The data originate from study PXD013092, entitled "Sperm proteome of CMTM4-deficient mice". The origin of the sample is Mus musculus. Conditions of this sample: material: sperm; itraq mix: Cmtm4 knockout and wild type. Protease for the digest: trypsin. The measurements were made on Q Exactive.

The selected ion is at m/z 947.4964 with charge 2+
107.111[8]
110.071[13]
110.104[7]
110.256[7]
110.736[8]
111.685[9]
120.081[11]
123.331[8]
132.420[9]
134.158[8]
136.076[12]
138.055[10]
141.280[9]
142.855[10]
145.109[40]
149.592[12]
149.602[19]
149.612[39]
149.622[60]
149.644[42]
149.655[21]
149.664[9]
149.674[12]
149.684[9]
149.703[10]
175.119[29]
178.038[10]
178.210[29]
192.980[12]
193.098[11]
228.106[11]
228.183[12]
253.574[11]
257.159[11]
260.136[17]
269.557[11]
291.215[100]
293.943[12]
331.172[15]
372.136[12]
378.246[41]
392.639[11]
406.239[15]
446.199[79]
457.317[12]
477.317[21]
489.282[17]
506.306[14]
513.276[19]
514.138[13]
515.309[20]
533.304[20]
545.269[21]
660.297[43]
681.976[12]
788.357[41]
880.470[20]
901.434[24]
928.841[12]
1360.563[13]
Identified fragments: y1 +K(itraq4) 291.215; y2 +S 378.246; y3 +Q 506.306; y6 +TC(cam)I 880.470; b2 +(itraq4)-GE 331.172; b3 +D 446.199; b4 +V 545.269; b5 +D 660.297; b6 +Q 788.357; b7 +L 901.434; y3-NH3 489.282; cleaved tag 145.109
Top hit: (itraq4)-GEDVDQLITC(cam)IQSK(itraq4)
Estimated confidence: 0.99
Mods: an iTRAQ 4-plex tag on the N-terminus, carbamidomethylation on C10 and an iTRAQ 4-plex tag on K14
Formula: C74[13C]6H136N20[15N]2O28S
Monoisotopic mass: 1892.9757 Da
Mass error: +1.3 ppm
Share of listed intensity explained: 39%
Species: Mus musculus
Order not shown by the fragments: G1-E2, T9-I11